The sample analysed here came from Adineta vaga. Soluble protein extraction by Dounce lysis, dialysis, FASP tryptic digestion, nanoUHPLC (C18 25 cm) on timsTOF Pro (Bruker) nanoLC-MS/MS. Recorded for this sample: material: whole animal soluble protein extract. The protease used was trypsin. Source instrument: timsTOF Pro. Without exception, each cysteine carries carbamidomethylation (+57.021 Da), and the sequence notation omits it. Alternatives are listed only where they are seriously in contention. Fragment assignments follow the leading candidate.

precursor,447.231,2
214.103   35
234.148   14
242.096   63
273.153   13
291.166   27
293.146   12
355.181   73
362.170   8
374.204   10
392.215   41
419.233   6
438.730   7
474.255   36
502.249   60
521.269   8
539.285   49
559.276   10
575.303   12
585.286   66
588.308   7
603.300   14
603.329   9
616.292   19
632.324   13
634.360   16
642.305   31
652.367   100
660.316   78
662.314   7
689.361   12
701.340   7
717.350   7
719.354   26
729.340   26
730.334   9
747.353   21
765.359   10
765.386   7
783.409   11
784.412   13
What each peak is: no ion series assigned
Top candidate: unknown